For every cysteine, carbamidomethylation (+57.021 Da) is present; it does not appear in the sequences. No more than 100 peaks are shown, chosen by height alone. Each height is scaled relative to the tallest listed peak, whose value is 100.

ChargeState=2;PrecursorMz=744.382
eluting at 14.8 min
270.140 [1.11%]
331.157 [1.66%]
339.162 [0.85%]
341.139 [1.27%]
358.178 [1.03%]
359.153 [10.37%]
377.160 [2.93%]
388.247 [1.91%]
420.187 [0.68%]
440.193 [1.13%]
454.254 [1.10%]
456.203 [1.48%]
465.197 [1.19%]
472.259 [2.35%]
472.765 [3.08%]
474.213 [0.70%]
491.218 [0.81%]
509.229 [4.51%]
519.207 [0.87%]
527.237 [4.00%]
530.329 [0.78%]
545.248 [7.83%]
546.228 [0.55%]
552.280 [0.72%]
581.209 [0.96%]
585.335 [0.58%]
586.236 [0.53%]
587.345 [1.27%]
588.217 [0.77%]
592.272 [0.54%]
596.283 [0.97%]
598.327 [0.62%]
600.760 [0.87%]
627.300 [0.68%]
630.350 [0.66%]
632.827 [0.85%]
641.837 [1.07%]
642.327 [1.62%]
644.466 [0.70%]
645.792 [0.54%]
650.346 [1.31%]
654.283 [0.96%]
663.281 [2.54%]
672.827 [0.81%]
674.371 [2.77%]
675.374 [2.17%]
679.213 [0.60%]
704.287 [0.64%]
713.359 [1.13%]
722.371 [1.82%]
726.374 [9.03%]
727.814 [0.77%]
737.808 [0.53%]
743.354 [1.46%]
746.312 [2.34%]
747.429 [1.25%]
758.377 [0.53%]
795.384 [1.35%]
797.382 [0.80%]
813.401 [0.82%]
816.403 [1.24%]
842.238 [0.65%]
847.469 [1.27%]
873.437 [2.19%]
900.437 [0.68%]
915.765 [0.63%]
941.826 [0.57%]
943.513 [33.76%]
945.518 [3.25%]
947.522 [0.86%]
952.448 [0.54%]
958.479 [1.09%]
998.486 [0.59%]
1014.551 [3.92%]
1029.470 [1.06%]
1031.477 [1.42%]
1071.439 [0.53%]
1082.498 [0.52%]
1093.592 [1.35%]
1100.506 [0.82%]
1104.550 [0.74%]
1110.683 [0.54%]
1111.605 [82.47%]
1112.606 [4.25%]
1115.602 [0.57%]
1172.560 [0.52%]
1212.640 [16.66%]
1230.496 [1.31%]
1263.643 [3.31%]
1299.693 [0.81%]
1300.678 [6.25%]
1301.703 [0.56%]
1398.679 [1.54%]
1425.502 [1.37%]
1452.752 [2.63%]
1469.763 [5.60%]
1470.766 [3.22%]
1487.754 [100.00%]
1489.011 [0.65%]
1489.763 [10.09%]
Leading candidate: STSTPAPTASGAAAGLK
Posterior probability: 99%
Competing matches: n/a
Mods: none
Calculated monoisotopic mass: 1486.7627 Da
Matched intensity: 72%
Cleavages seen: 10 of 16
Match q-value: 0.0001
Peak assignments:
270.140 int(TPA)
359.153 b4-H2O
377.160 b4
388.247 y4
456.203 b5-H2O
472.259 y11++
474.213 b5
527.237 b6-H2O
530.329 y6
545.248 b6
587.345 y7
641.837 y15-NH3++
650.346 y15++
674.371 y8
675.374 y8 13C
943.513 y11
1014.551 y12
1029.470 b12
1082.498 b13-H2O
1093.592 y13-H2O
1100.506 b13
1111.605 y13
1112.606 y13 13C
1212.640 y14
1299.693 y15
1487.754 parent

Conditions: The sample was obtained from Periconia digitata. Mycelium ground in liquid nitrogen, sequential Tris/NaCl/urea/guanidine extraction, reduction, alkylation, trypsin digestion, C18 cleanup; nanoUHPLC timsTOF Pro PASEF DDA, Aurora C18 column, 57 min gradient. Experimental condition: strain: Y3 (CNCM I-4278); material: mycelium. For digestion, trypsin was used. Data were collected on timsTOF Pro.